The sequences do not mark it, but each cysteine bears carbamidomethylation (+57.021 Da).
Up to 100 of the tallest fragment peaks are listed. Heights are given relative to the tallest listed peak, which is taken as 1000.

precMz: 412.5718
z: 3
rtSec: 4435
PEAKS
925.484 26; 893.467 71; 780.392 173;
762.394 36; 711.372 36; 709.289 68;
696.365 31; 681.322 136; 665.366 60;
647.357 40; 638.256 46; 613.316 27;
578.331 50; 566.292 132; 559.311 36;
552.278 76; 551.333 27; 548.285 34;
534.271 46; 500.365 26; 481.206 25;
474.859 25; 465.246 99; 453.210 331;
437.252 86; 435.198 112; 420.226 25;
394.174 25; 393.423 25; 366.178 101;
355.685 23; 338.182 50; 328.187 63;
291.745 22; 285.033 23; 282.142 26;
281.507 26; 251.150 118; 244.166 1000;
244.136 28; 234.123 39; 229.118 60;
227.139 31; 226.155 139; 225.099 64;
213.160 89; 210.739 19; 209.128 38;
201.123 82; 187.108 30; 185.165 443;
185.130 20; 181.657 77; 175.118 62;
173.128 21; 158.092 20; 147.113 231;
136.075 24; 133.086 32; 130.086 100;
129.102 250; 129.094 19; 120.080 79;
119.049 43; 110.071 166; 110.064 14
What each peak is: H immonium (110.071); y1-H2O (129.102); y1-NH3 (130.086); y1 (147.113); a2 (185.165); b2 (213.160); y2-H2O (226.155); y2-NH3 (227.139); y2 (244.166); internal-LVD (328.187); internal-LHS (338.182); internal-DLH (366.178); internal-DLHS (453.210); internal-VDLH (465.246); y5 (559.311); y6 (696.365)
Proposed peptides:
#1 VLVDLHSIDPK (firm)
PTMs: none
Chemical formula: C56H94N14O17
Monoisotopic mass: 1234.6921 Da
Precursor error: +1.2 ppm
Explained intensity: 56%
Cleavages seen: 5 of 10
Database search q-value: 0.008
Source protein: Possible acyl-CoA dehydrogenase FadE36 (fadE36, O69727)
Protein positions: 140-150
Observed mass: 1234.694 Da
Residues the ladder does not order: V1-L2, V3-L5, S7-D9

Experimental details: The sample analysed here came from Mycobacterium tuberculosis H37Rv. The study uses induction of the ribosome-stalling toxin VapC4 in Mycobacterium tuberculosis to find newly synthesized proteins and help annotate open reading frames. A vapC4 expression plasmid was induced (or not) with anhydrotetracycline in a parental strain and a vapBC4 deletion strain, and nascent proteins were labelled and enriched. Proteolysis: trypsin. Note that the instrument was Orbitrap Eclipse.